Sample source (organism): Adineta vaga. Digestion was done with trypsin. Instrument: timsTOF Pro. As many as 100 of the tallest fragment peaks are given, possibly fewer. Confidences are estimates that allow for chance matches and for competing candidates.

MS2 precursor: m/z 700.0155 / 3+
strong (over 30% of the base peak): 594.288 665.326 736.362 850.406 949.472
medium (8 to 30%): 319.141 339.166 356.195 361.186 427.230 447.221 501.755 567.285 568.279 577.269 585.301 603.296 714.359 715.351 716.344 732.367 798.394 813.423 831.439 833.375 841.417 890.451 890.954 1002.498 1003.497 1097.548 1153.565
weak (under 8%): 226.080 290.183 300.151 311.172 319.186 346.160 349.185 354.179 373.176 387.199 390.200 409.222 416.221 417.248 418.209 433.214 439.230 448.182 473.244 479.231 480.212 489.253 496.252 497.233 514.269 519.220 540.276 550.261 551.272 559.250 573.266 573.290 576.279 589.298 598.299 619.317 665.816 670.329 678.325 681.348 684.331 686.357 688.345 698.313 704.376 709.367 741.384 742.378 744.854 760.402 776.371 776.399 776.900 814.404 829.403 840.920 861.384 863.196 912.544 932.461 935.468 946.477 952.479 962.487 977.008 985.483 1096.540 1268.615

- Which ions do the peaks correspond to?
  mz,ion
390.20,y3 +QDK
447.22,y4 +G
594.29,y5 +F
665.33,y6 +A
736.36,y7 +A
850.41,y8 +N
949.47,y9 +V
1096.54,y10 +F
1153.57,y11 +G
619.32,y18 3+
985.48,y19 2+ +N
356.20,b3 +QNL
427.23,b4 +A
514.27,b5 +S
585.30,b6 +A
732.37,b7 +F
831.44,b8 +V
1002.50,b10 +NG
373.18,y3-NH3
576.28,y5-H2O
577.27,y5-NH3
833.38,y8-NH3
932.46,y9-NH3
226.08,b2-NH3
339.17,b3-NH3
409.22,b4-H2O
496.25,b5-H2O
497.23,b5-NH3
567.29,b6-H2O
568.28,b6-NH3
714.36,b7-H2O
715.35,b7-NH3
813.42,b8-H2O
814.40,b8-NH3
704.38,a7
319.14,internal NGF
361.19,internal FVN
418.21,internal FVNG
448.18,internal FGQD

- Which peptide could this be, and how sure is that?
  QNLASAFVNGFVNAAFGQDK [very strong, 99%]